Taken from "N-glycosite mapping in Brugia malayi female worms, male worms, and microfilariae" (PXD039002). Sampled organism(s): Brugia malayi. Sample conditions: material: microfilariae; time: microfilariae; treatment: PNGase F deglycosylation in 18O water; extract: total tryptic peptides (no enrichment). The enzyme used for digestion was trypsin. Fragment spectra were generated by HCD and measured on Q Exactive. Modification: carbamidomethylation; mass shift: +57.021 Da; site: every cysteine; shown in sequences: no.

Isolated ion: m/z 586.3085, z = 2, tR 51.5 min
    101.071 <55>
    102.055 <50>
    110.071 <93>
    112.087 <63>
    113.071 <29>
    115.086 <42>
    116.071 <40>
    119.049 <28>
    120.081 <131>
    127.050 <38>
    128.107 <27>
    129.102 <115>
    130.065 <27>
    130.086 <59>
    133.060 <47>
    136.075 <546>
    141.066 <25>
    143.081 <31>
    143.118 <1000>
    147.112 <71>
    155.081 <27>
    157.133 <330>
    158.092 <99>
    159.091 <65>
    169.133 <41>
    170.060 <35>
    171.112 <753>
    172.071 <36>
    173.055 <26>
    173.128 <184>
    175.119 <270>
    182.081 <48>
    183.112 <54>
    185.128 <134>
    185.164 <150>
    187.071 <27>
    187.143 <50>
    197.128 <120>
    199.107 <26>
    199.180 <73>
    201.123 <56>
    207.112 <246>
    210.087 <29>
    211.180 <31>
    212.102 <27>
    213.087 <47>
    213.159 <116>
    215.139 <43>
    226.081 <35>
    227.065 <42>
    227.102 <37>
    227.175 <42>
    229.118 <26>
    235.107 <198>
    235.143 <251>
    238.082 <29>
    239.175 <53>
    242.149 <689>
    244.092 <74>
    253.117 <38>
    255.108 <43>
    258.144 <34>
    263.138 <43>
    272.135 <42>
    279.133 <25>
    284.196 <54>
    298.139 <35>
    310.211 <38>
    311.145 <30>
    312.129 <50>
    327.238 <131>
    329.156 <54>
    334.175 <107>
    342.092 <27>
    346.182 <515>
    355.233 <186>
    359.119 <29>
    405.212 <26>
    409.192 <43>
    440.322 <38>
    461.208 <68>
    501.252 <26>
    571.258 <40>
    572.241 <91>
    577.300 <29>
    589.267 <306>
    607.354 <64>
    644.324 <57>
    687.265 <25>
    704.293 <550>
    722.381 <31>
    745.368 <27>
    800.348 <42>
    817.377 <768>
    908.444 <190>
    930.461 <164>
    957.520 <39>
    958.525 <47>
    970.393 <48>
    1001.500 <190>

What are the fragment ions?
175.119: y1
346.182: y3
461.208: y4
589.267: y5
704.293: y6
817.377: y7
409.192: y7^2
930.461: y8
1001.500: y9
501.252: y9^2
171.112: b2
242.149: b3
355.233: b4
158.092: y1-17
272.135: y2-17
329.156: y3-17
571.258: y5-18
572.241: y5-17
687.265: y6-17
800.348: y7-17
143.118: a2
327.238: a4
577.300: p-18^2
157.133: int IA-28
172.071: int GN
173.055: int DG
185.128: int IA
199.180: int IL-28
201.123: int LD-28
227.175: int IL
229.118: int LD
244.092: int DQ
359.119: int DQD
101.071: imm Q
112.087: imm R-17

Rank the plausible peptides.
  GIAILDQDGNR [secure]

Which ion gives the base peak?
For m/z 143.118, the assignment is a2: the first 2 residues (GI), charge 1+, minus CO.

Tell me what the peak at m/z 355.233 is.
m/z 355.233 = b4; the first 4 residues (GIAI), charge 1+.